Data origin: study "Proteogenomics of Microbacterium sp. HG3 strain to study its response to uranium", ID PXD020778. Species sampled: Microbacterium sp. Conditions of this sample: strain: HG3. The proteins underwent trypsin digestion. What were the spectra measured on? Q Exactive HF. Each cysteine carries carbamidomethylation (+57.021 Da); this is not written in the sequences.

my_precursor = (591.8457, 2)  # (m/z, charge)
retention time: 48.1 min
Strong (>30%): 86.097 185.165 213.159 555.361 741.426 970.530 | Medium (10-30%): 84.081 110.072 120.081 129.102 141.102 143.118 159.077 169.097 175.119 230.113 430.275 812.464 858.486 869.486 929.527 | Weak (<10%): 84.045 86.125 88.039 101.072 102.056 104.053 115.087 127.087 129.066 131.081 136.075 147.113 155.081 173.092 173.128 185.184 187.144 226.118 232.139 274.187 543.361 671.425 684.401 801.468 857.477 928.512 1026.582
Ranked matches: {"LVTGAGEPLLGR": 0.99}
PTMs: none
Molecular formula: C52H91N15O16
Monoisotopic mass: 1181.6768 Da
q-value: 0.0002
Measured neutral mass: 1181.677 Da
Fragment annotation: imm(E-H2O) at 84.045 | imm(L/I) at 86.097 | int GA-CO at 101.072 | imm(E) at 102.056 | int GA at 129.066 | int TG-CO at 131.081 | int TG at 159.077 | y1 at 175.119 | a2 at 185.165 | b2 at 213.159 | int TGA at 230.113 | y2 at 232.139 | y5 at 555.361 | y6 at 684.401 | y7 at 741.426 | y8 at 812.464 | y9 at 869.486 | y10 at 970.530